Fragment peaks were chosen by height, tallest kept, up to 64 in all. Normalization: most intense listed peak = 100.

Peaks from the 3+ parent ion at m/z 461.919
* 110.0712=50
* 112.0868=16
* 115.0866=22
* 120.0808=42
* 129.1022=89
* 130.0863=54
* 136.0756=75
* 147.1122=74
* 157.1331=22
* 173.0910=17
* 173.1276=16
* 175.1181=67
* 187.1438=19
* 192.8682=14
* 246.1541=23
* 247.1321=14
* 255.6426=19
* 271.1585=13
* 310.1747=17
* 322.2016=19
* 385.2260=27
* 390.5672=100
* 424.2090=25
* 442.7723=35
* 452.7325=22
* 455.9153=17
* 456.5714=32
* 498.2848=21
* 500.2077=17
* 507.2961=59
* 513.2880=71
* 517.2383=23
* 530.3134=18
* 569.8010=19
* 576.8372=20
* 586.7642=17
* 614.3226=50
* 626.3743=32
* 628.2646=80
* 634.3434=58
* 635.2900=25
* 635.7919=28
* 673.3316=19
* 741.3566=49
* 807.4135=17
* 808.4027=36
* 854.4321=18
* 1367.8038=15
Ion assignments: imm. R-NH3 112.09, y1+ 175.12, y2+ 246.15, y5++ 322.20, y3-NH3+ 385.23, y9+++ 390.57, y7++ 442.77, precursor-H2O+++ 455.92, y8-H2O++ 498.28, b4+ 500.21, y8++ 507.30, y4-NH3+ 513.29, y4+ 530.31, b9++ 569.80, y5-NH3+ 626.37, b5+ 628.26, y10-NH3++ 634.34, b7+ 854.43
Ranking:
1) [Acetyl]-GDREQLLQRAR [99%]
Mods: acetylation on the N-terminus
Chemical formula: C56H98N22O19
Intensity explained: 43%
Backbone bonds with an ion: 8 of 10
Order taken from the database: G1-D2, Q8-R9

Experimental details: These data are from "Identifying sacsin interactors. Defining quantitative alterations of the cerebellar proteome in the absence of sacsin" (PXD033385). The study's record names Homo sapiens and Mus musculus. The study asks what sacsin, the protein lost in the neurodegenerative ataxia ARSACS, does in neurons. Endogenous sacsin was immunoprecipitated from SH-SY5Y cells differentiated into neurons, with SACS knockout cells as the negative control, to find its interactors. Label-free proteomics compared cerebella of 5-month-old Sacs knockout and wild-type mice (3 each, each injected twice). Sample conditions: strain: C57BL/6; material: cerebellum; genotype: wild type; extract: whole tissue lysate (8 M urea); method: Orbitrap Exploris 480. Digest: trypsin. Acquired with HCD fragmentation.